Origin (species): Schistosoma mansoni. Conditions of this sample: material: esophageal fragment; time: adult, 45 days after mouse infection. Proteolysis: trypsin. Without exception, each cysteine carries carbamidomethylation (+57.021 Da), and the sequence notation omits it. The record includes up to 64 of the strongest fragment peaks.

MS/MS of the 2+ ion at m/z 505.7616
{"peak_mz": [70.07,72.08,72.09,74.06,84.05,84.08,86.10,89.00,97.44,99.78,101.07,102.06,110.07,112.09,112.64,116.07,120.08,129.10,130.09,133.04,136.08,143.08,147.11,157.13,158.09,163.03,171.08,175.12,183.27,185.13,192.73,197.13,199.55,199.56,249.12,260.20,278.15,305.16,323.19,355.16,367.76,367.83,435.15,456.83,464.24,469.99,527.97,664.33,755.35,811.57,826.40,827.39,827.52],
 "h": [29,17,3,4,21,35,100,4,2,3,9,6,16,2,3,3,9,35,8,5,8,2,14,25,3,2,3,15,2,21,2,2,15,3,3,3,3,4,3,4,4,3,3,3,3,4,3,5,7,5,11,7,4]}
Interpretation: LAAGSFSTEK (prob. 0.90)
Molecular formula: C44H71N11O16; Calculated mass: 1009.5080 Da; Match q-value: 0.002; Precursor neutral mass: 1009.509 Da; Residues whose order the peaks leave open: L1-A2, G4-F6, S7-E9
What each peak is:
m/z 86.10: Imm-L/I
m/z 84.08: Imm-K-NH3
m/z 129.10: y1-H2O
m/z 157.13: a2
m/z 84.05: Imm-E-H2O
m/z 185.13: b2
m/z 147.11: y1
m/z 826.40: y8
m/z 120.08: Imm-F
m/z 130.09: y1-NH3
m/z 755.35: y7
m/z 102.06: Imm-E
m/z 74.06: Imm-T
m/z 464.24: y4